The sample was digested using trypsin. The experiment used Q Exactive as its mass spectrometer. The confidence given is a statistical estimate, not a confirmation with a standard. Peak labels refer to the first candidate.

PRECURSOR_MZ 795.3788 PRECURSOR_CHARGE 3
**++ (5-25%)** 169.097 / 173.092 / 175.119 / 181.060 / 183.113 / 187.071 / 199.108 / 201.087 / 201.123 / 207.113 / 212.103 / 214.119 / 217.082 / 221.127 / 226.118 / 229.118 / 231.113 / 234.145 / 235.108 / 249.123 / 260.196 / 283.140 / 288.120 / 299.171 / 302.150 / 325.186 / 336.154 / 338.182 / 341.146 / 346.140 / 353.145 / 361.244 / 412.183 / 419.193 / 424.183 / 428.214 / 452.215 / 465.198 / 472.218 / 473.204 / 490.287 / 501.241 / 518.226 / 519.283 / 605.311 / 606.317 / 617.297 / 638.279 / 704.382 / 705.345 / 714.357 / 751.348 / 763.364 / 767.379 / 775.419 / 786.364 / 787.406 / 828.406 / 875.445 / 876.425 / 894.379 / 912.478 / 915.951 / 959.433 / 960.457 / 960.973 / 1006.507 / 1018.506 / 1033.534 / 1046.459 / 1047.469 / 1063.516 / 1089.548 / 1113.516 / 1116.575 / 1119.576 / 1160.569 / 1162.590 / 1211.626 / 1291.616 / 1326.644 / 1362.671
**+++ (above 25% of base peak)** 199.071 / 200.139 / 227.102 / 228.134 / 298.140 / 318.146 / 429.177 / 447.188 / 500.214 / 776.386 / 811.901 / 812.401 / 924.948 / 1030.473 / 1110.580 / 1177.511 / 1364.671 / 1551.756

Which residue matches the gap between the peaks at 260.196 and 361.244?
The interval measures 101.048 and matches threonine (T), residue mass 101.048.

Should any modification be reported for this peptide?
No reportable modification.

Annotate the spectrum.
y2 at 260.196, y3 at 361.244, y4 at 490.287, y5 at 605.311, y6 at 704.382, y7 at 775.419, y8 at 912.478, y10 at 1110.580, y11 at 1211.626, y11 2+ at 606.317, y12 at 1326.644, y15 at 1551.756, y15 2+ at 776.386, y16 2+ at 811.901, y17 2+ at 876.425, y18 2+ at 924.948, b2 at 217.082, b4 at 465.198, y15-H2O 2+ at 767.379, y18-H2O 2+ at 915.951, b2-H2O at 199.071, b3-H2O at 346.140, b4-H2O at 447.188, b5-H2O at 518.226, a3 at 336.154, int. APG at 226.118, int. ADT at 288.120, int. APE at 298.140, int. PGAD at 341.146, int. PEAPG at 452.215, y16 2+ M+1 at 812.401

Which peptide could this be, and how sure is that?
ESFTAPEAPGADTPTHAVDETLK, very high

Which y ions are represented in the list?
y2, y3, y4, y5, y6, y7, y8, y10, y11, y12, y15, y16, y17 and y18.

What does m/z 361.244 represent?
The annotation at m/z 361.244 is y3, which stands for the last 3 residues (TLK), charge 1+.

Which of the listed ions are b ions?
b2 and b4.

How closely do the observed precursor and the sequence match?
By calculation the m/z is 795.3799, which means an error of -1.4 ppm.